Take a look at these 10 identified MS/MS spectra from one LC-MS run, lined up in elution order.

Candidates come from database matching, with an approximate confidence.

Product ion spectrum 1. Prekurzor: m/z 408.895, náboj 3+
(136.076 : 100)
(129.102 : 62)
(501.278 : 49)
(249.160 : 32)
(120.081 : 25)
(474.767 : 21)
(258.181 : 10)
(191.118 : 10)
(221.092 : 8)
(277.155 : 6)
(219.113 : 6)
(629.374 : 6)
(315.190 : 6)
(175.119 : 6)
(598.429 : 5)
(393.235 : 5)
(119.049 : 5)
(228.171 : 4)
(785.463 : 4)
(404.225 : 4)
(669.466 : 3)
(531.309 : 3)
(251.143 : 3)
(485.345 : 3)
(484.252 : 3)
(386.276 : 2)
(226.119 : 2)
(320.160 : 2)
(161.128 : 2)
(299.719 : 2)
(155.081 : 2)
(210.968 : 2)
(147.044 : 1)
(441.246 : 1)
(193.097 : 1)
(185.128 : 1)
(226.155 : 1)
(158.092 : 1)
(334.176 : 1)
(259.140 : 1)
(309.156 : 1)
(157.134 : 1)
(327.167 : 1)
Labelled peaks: 136.076 -> imm(Y); 155.081 -> internal PG; 158.092 -> y1-17; 175.119 -> y1; 193.097 -> internal YG-28; 221.092 -> internal YG; 226.119 -> internal PGA; 226.155 -> internal KP; 228.171 -> internal VK; 249.160 -> a2; 251.143 -> y5^2; 277.155 -> b2; 315.190 -> y6^2; 320.160 -> internal YGV; 327.167 -> internal PGAT; 334.176 -> internal LYG; 393.235 -> y8^2; 404.225 -> y4; 474.767 -> y9^2; 484.252 -> y5-17; 501.278 -> y5; 531.309 -> y10^2; 629.374 -> y6; 785.463 -> y8
Hits:
1. YLYGVKPGATR	99%
Protein's organism: Escherichia coli | Precursor neutral mass: 1223.663 Da

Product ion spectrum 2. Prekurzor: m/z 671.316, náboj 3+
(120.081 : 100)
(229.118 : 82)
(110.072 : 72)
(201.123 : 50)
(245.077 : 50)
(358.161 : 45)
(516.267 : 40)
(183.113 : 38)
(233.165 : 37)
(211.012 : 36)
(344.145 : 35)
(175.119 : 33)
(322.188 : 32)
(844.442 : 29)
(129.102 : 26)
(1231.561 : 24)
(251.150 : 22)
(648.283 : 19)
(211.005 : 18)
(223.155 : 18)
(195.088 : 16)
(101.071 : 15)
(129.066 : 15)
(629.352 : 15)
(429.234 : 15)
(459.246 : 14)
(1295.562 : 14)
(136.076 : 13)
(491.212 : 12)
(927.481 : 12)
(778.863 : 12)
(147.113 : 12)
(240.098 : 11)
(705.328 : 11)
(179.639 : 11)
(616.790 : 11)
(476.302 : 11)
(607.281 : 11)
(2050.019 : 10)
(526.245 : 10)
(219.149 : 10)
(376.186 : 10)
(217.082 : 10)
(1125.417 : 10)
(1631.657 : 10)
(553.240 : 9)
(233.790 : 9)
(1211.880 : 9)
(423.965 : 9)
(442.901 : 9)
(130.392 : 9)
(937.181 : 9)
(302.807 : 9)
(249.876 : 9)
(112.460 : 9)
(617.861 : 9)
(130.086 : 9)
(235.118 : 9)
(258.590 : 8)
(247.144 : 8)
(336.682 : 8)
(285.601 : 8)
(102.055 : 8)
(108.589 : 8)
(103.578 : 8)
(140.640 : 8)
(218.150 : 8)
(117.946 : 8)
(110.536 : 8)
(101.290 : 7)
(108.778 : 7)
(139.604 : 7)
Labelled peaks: 102.055 -> imm(E); 110.072 -> imm(H); 120.081 -> imm(F); 175.119 -> y1; 195.088 -> internal GH; 201.123 -> a2; 217.082 -> internal DE-28; 219.149 -> internal VF-28; 229.118 -> b2; 245.077 -> internal DE; 247.144 -> internal VF; 322.188 -> y2; 344.145 -> internal DEV; 358.161 -> b3; 376.186 -> internal EVF; 459.246 -> y3; 491.212 -> internal DEVF; 516.267 -> y4; 629.352 -> y5; 648.283 -> y11^2; 844.442 -> y7; 927.481 -> y8-64; 1231.561 -> y11-64; 1295.562 -> y11
Hits:
1. IDEVFIGSC[+57.0215]M[+15.9949]TNIGHFR	99%
Protein's organism: Escherichia coli | Precursor neutral mass: 2010.926 Da

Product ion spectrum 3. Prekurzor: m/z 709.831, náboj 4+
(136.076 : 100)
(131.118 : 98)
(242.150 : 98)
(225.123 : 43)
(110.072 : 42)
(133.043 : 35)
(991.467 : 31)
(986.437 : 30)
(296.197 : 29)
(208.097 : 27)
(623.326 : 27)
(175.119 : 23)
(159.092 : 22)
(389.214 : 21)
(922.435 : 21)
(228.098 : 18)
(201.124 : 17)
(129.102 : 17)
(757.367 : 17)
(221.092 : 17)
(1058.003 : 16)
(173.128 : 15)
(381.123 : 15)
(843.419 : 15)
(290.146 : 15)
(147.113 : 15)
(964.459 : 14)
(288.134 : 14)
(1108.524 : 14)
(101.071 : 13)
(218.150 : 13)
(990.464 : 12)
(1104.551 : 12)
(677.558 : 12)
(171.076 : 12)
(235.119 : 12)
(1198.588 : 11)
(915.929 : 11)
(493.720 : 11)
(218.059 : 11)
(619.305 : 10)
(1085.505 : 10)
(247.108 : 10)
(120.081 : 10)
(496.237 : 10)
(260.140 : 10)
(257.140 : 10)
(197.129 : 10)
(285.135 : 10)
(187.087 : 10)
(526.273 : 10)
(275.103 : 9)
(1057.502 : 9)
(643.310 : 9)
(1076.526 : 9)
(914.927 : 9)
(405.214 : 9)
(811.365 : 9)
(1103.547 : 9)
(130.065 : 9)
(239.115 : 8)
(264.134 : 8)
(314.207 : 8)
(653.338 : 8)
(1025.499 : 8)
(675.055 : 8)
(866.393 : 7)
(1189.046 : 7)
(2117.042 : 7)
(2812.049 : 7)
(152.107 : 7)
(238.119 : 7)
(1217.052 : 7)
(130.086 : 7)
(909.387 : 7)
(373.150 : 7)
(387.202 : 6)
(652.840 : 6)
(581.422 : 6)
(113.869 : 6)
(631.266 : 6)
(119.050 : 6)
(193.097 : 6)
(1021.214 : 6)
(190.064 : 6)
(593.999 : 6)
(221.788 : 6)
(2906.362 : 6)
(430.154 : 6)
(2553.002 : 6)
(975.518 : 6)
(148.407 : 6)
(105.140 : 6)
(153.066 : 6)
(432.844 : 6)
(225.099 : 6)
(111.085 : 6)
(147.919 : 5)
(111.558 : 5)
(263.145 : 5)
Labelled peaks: 101.071 -> imm(Q); 110.072 -> imm(H); 120.081 -> imm(F); 129.102 -> y1-18; 130.086 -> y1-17; 133.043 -> imm(C(cam)); 136.076 -> imm(Y); 147.113 -> y1; 159.092 -> imm(W); 225.123 -> b2-17; 242.150 -> b2; 381.123 -> internal YGC[+57.0215]; 387.202 -> b3-18; 389.214 -> y4; 405.214 -> b3; 493.720 -> y9^2; 526.273 -> y5; 623.326 -> y6; 643.310 -> y17^3; 811.365 -> y21^3; 909.387 -> b7; 914.927 -> y16^2; 922.435 -> y9-64; 964.459 -> y17^2; 986.437 -> y9; 1025.499 -> y18-64^2; 1057.502 -> y18^2; 1058.003 -> y18^2 13C; 1085.505 -> y10; 1198.588 -> y11
Hits:
1. LQYGC[+57.0215]TWVNTHFMLVSEM[+15.9949]PHGGQK	99%
Protein's organism: Escherichia coli | Precursor neutral mass: 2835.295 Da

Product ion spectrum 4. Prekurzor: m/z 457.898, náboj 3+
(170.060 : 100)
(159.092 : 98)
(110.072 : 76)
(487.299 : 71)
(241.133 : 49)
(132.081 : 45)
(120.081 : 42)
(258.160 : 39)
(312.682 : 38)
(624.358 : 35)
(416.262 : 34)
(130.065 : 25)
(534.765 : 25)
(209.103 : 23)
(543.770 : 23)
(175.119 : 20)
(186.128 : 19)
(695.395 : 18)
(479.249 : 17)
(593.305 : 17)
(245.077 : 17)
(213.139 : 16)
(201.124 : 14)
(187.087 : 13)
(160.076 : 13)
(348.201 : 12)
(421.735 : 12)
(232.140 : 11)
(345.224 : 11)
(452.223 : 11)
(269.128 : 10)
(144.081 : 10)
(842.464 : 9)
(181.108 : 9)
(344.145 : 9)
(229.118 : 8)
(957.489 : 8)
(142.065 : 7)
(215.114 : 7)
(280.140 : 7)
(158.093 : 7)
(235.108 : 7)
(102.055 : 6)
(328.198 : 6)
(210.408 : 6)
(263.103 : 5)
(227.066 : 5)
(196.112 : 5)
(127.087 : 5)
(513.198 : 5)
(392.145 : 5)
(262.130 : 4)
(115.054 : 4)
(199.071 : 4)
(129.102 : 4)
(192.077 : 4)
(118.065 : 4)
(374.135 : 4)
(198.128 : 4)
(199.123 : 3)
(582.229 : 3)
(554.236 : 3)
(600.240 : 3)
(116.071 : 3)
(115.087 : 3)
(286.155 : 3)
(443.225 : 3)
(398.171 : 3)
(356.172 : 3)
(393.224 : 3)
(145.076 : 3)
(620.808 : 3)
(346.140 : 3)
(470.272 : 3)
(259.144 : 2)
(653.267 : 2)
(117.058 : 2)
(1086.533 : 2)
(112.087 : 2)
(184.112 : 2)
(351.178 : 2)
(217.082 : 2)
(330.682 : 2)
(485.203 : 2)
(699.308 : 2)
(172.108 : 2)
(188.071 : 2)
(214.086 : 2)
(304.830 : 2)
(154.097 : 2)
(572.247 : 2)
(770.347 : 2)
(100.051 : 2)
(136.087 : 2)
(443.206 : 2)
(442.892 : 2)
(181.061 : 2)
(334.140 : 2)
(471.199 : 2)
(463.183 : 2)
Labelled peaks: 102.055 -> imm(E); 110.072 -> imm(H); 112.087 -> imm(R-17); 120.081 -> imm(F); 158.093 -> y1-17; 159.092 -> imm(W); 175.119 -> y1; 181.108 -> internal AH-28; 201.124 -> internal VE-28; 209.103 -> internal AH; 215.114 -> y2-17; 217.082 -> internal ED-28; 227.066 -> internal ED-18; 229.118 -> internal VE; 232.140 -> y2; 235.108 -> internal DF-28; 245.077 -> internal ED; 258.160 -> a2; 263.103 -> internal DF; 280.140 -> internal AHA; 286.155 -> b2; 312.682 -> y6^2; 328.198 -> y3-17; 334.140 -> internal DFA; 344.145 -> internal VED; 345.224 -> y3; 348.201 -> y7^2; 351.178 -> internal AHAA; 356.172 -> internal FAH; 374.135 -> internal EDF-18; 392.145 -> internal EDF; 393.224 -> internal HAAL; 416.262 -> y4; 421.735 -> y8^2; 452.223 -> prec-17^3; 463.183 -> internal EDFA; 470.272 -> y5-17; 471.199 -> internal DFAH; 479.249 -> y9^2; 487.299 -> y5; 534.765 -> y10-18^2; 543.770 -> y10^2; 593.305 -> y11^2; 624.358 -> y6; 695.395 -> y7; 842.464 -> y8; 957.489 -> y9; 1086.533 -> y10
Hits:
1. WVEDFAHAALGR	99%
Protein's organism: Escherichia coli | Precursor neutral mass: 1370.672 Da

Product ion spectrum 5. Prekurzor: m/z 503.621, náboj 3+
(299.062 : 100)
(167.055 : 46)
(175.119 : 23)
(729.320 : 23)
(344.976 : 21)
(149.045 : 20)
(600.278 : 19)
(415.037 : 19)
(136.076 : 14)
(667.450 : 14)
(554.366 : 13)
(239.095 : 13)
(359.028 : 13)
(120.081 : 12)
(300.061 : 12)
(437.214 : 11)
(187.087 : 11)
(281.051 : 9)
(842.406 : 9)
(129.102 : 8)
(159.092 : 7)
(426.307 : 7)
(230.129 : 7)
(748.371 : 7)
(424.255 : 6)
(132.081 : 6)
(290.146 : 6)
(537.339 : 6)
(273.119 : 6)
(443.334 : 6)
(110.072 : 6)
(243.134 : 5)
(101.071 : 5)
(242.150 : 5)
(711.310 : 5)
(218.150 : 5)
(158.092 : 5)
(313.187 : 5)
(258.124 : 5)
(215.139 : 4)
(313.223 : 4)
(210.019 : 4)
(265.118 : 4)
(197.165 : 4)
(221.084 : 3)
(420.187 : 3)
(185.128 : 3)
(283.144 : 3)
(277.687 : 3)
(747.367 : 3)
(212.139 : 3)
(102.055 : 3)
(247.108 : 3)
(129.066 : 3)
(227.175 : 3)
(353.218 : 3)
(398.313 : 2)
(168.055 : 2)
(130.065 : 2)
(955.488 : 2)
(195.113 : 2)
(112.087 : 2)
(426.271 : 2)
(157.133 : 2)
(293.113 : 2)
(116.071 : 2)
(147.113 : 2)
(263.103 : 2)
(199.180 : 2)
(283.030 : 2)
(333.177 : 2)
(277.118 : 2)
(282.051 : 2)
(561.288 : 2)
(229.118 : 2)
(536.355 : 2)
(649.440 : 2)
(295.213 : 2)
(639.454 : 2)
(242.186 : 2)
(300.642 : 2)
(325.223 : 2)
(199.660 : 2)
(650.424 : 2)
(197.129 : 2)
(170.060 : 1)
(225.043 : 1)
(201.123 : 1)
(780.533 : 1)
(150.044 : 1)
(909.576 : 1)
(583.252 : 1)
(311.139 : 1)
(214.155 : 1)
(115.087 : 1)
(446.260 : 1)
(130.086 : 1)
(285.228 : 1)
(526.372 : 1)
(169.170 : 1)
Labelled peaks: 101.071 -> imm(Q); 102.055 -> imm(E); 112.087 -> imm(R-17); 120.081 -> imm(F); 136.076 -> imm(Y); 158.092 -> y1-17; 175.119 -> y1; 242.186 -> b2; 273.119 -> y2-17; 277.687 -> b5^2; 285.228 -> a3; 290.146 -> y2; 295.213 -> b3-18; 300.642 -> y4^2; 313.187 -> internal AIQ; 313.223 -> b3; 325.223 -> b6-18^2; 398.313 -> a4; 420.187 -> y3-17; 426.271 -> internal LAIQ; 426.307 -> b4; 437.214 -> y3; 526.372 -> a5; 536.355 -> b5-18; 537.339 -> b5-17; 554.366 -> b5; 583.252 -> y4-17; 600.278 -> y4; 639.454 -> a6; 649.440 -> b6-18; 650.424 -> b6-17; 667.450 -> b6; 711.310 -> y5-18; 729.320 -> y5; 780.533 -> b7; 842.406 -> y6; 909.576 -> b8; 955.488 -> y7
Hits:
1. KLAIQILEYFDR	99%
Protein's organism: Escherichia coli | Precursor neutral mass: 1507.841 Da

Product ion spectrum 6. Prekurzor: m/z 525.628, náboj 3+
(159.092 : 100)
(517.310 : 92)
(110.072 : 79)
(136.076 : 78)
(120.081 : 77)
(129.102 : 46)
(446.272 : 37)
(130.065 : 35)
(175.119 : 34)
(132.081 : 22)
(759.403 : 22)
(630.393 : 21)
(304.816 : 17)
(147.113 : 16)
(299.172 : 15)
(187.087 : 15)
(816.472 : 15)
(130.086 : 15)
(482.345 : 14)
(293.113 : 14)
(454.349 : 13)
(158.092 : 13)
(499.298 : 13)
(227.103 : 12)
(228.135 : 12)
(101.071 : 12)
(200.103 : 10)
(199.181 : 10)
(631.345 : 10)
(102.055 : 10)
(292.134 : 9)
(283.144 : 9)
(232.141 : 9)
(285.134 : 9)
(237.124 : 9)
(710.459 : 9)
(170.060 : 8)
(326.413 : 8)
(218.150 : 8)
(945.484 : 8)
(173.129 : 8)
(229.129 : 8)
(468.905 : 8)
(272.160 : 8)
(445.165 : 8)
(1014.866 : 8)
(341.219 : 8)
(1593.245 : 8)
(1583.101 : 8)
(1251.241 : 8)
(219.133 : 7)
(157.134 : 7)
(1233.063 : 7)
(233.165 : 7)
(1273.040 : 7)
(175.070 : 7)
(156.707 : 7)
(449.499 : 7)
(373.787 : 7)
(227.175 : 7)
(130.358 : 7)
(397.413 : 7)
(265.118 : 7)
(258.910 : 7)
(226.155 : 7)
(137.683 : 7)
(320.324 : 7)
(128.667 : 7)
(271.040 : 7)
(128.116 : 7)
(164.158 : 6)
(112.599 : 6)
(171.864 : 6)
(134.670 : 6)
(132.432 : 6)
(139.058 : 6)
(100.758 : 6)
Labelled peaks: 101.071 -> imm(Q); 102.055 -> imm(E); 136.076 -> imm(Y); 158.092 -> y1-17; 159.092 -> imm(W); 175.119 -> y1; 226.155 -> b2; 229.129 -> y2-17; 272.160 -> internal LAS; 446.272 -> y4; 499.298 -> y5-18; 517.310 -> y5; 630.393 -> y6; 631.345 -> b5; 759.403 -> b6; 816.472 -> y7; 945.484 -> b7
Hits:
1. KPEYLQWLASLAR	99%
Protein's organism: Escherichia coli | Precursor neutral mass: 1573.862 Da

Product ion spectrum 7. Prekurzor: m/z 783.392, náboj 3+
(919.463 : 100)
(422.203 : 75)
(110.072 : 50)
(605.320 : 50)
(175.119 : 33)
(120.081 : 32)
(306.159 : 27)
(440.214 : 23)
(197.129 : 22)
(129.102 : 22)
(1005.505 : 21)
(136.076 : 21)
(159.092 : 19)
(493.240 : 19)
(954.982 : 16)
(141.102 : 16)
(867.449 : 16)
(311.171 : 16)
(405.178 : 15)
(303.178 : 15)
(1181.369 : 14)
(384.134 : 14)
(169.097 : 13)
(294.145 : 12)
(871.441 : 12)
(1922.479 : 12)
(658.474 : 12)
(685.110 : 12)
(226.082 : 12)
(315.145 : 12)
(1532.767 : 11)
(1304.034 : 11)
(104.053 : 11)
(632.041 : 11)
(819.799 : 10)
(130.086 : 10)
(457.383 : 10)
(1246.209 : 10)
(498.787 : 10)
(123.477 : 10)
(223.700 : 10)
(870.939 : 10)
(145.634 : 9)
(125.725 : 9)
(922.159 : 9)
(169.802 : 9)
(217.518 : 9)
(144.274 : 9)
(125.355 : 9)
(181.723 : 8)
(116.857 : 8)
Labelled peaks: 104.053 -> imm(M); 110.072 -> imm(H); 141.102 -> internal AP-28; 159.092 -> imm(W); 169.097 -> internal AP; 175.119 -> y1; 197.129 -> internal PV; 226.082 -> b2; 306.159 -> y2; 311.171 -> a3; 422.203 -> b4-18; 440.214 -> b4; 493.240 -> b5-18; 605.320 -> y9^2; 867.449 -> y7; 870.939 -> y14^2; 871.441 -> y14^2 13C; 919.463 -> y15^2; 954.982 -> y16^2; 1005.505 -> y17^2
Hits:
1. [-17.0265]-QNLTAPATMIDWRPVVHEMR	90%
Protein's organism: Escherichia coli | Precursor neutral mass: 2347.154 Da

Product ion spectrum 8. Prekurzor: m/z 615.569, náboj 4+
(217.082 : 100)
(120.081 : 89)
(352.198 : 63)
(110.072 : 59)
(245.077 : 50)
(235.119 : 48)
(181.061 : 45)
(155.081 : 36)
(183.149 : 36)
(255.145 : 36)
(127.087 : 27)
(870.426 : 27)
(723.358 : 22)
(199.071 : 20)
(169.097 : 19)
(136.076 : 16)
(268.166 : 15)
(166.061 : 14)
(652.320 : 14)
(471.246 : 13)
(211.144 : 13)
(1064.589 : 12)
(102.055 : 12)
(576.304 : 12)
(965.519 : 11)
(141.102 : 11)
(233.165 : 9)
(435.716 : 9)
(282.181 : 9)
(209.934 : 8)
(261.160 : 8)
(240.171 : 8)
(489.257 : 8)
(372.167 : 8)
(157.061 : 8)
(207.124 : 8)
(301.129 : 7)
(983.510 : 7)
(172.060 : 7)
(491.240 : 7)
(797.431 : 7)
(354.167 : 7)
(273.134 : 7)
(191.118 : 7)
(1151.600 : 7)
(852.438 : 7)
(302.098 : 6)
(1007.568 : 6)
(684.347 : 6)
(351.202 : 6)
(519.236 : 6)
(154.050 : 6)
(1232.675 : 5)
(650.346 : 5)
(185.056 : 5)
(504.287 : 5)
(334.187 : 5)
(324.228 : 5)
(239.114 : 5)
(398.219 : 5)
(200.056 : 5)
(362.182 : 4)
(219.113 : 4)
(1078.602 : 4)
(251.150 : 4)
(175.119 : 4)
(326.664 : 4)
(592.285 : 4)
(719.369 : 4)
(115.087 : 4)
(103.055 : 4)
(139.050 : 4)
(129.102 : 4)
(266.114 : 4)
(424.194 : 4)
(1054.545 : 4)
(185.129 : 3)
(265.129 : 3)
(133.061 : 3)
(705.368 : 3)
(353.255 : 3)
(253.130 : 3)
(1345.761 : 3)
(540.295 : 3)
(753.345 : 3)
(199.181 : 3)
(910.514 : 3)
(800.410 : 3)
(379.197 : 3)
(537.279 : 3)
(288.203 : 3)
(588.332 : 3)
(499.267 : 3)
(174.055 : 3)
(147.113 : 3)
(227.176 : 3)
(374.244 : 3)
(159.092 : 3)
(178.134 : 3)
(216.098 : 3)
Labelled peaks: 102.055 -> imm(E); 110.072 -> imm(H); 120.081 -> imm(F); 127.087 -> internal GP-28; 136.076 -> imm(Y); 141.102 -> internal AP-28; 155.081 -> internal GP; 169.097 -> internal AP; 183.149 -> internal PI-28; 185.129 -> internal AL; 191.118 -> internal FA-28; 199.181 -> internal IL-28; 207.124 -> internal HP-28; 211.144 -> internal PI; 216.098 -> internal TGG; 217.082 -> a2; 219.113 -> internal FA; 227.176 -> internal IL; 233.165 -> internal LF-28; 235.119 -> internal HP; 239.114 -> internal HT; 245.077 -> b2; 251.150 -> internal IH; 255.145 -> y2; 261.160 -> internal LF; 268.166 -> internal GPI; 273.134 -> internal YH-28; 282.181 -> internal PAL; 301.129 -> internal YH; 302.098 -> b3; 324.228 -> internal PIL; 326.664 -> y5^2; 334.187 -> y3-18; 352.198 -> y3; 362.182 -> y6^2; 372.167 -> internal AYH; 374.244 -> internal ILF; 398.219 -> internal FIH; 435.716 -> y7^2; 471.246 -> y4-18; 489.257 -> y4; 499.267 -> internal FIHT; 519.236 -> internal FAYH; 540.295 -> y20^4; 576.304 -> y10^2; 652.320 -> y5; 719.369 -> y14^2; 723.358 -> y6; 870.426 -> y7; 965.519 -> y18-18^2; 983.510 -> y8; 1054.545 -> y9; 1151.600 -> y10
Hits:
1. DEGPILFIHTGGAPALFAYHPHV	99%
Protein's organism: Escherichia coli | Precursor neutral mass: 2458.247 Da

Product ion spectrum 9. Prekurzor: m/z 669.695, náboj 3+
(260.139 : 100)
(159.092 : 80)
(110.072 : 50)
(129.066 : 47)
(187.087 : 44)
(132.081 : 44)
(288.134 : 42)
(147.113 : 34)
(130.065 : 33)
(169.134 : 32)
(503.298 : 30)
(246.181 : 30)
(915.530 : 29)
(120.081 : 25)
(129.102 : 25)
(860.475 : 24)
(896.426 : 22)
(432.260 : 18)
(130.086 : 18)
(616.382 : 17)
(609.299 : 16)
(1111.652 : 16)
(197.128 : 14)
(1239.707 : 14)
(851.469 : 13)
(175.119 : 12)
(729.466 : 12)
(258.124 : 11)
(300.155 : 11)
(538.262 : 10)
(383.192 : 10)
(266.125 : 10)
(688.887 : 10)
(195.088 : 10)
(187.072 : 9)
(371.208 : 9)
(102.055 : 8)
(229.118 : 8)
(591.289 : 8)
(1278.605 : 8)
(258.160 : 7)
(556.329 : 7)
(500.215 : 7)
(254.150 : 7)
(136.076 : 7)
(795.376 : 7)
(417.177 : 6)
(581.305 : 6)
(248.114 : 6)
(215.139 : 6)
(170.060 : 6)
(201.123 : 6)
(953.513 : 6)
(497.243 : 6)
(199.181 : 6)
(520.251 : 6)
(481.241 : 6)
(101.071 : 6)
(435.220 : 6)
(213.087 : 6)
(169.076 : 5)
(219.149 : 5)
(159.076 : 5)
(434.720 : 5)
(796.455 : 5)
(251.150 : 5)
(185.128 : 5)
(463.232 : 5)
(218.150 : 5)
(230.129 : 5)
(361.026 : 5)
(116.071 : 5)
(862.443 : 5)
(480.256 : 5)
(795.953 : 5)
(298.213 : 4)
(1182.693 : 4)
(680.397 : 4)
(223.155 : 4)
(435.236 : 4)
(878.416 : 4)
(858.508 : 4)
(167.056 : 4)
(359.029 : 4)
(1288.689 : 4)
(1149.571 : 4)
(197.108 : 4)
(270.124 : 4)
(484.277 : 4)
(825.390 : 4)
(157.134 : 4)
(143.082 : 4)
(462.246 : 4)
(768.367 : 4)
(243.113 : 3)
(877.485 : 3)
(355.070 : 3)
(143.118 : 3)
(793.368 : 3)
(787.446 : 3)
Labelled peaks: 101.071 -> internal GA-28; 102.055 -> imm(E); 110.072 -> imm(H); 129.066 -> internal GA; 129.102 -> y1-18; 130.086 -> y1-17; 147.113 -> y1; 157.134 -> internal LA-28; 159.076 -> internal GE-28; 159.092 -> imm(W); 169.134 -> internal PV-28; 185.128 -> internal LA; 187.072 -> internal GE; 195.088 -> internal HG; 197.128 -> internal PV; 215.139 -> internal TI; 223.155 -> internal IH-28; 230.129 -> internal AW-28; 246.181 -> y2; 251.150 -> internal IH; 254.150 -> internal PVG; 258.124 -> internal AW; 260.139 -> a2; 266.125 -> internal HGA; 270.124 -> b2-18; 288.134 -> b2; 298.213 -> internal LLA; 300.155 -> internal GEL; 371.208 -> internal LAW; 383.192 -> internal PVGE; 417.177 -> b3; 432.260 -> y3; 481.241 -> internal ETIH; 497.243 -> b9^2; 500.215 -> b4-18; 503.298 -> y4; 556.329 -> y10^2; 616.382 -> y5; 688.887 -> y13^2; 729.466 -> y6; 768.367 -> b6; 787.446 -> y15-17^2; 795.953 -> y15^2; 796.455 -> y15^2 13C; 825.390 -> b7; 851.469 -> y16-18^2; 858.508 -> y7; 860.475 -> y16^2; 878.416 -> b8-18; 896.426 -> b8; 915.530 -> y8; 953.513 -> y17^2; 1111.652 -> y10; 1149.571 -> b11; 1182.693 -> y11; 1239.707 -> y12; 1278.605 -> b12
Hits:
1. TWETIHGAPVGELLAWVK	99%
Protein's organism: Escherichia coli | Precursor neutral mass: 2006.063 Da

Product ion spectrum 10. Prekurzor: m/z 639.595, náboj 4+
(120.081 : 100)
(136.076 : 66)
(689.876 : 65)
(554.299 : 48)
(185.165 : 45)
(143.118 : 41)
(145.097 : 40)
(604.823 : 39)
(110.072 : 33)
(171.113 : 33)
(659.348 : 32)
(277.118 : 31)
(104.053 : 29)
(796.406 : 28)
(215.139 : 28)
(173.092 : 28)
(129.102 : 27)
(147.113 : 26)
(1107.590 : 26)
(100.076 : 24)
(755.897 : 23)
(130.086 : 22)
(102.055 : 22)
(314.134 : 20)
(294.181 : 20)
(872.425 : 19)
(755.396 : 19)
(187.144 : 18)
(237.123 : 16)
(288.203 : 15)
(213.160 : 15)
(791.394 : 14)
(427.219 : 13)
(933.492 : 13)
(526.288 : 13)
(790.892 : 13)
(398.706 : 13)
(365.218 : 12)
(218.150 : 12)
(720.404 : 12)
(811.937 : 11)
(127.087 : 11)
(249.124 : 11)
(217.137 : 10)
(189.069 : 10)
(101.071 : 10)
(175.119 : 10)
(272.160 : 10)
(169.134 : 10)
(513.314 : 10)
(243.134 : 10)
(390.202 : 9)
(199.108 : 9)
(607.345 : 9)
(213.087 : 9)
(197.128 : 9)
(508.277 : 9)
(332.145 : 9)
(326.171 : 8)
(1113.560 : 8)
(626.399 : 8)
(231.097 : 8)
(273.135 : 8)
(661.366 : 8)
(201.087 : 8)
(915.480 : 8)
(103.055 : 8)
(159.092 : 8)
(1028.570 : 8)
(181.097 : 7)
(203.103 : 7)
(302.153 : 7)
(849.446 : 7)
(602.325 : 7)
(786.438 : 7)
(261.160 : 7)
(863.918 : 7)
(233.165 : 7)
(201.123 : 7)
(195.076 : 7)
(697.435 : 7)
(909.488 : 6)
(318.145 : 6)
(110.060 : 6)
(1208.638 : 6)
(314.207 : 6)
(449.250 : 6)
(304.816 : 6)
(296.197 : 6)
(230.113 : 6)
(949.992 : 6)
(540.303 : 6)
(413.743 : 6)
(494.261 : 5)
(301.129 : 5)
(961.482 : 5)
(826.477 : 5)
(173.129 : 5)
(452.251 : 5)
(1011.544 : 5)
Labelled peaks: 101.071 -> imm(Q); 102.055 -> imm(E); 104.053 -> imm(M); 110.072 -> imm(H); 120.081 -> imm(F); 129.102 -> y1-18; 130.086 -> y1-17; 143.118 -> internal GI-28; 147.113 -> y1; 171.113 -> internal GI; 181.097 -> internal TP-18; 185.165 -> a2; 187.144 -> internal LT-28; 189.069 -> internal MG; 197.128 -> internal LT-18; 199.108 -> internal TP; 201.123 -> y2-17; 203.103 -> internal TE-28; 213.087 -> internal TE-18; 213.160 -> b2; 215.139 -> internal LT; 218.150 -> y2; 231.097 -> internal TE; 233.165 -> internal IF-28; 243.134 -> internal EL; 249.124 -> internal FE-28; 261.160 -> internal IF; 272.160 -> internal GIT; 277.118 -> internal FE; 296.197 -> b3-18; 302.153 -> internal LMG; 314.134 -> internal TET-18; 314.207 -> b3; 332.145 -> internal TET; 390.202 -> internal IFE; 398.706 -> y8^2; 449.250 -> internal PTLH; 526.288 -> b5-18; 554.299 -> y11^2; 602.325 -> y6; 604.823 -> y12^2; 659.348 -> y7; 661.366 -> y13^2; 689.876 -> y14^2; 755.396 -> y15^2; 755.897 -> y15^2 13C; 786.438 -> b7-18; 796.406 -> y8; 811.937 -> y16^2; 909.488 -> y9; 915.480 -> b8-18; 933.492 -> b8; 949.992 -> y18^2; 1028.570 -> b9-18; 1107.590 -> y11; 1208.638 -> y12
Hits:
1. VLTETIFELMGITPTLHGGQAQAK	99%
Protein's organism: Escherichia coli | Precursor neutral mass: 2554.351 Da

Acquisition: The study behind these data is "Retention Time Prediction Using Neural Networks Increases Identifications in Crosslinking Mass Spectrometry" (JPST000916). The sample under study is from Escherichia coli. E. coli K-12 lysate SEC-fractionated, crosslinked with DSS, pooled, reduced/alkylated, LysC/trypsin digested, SCX and hSAX fractionated; nano-RP C18 50 cm LC, Q Exactive HF (or Fusion Lumos), top10 stepped-HCD, precursors z=3-6. Recorded for this sample: strain: K-12 BW25113; material: cell lysate (soluble high molecular weight proteome); treatment: crosslinked with disuccinimidyl suberate; extract: SEC fractions pooled, SCX and hSAX fractionation; fraction: SCX 18, hSAX 10. The digest was prepared with trypsin.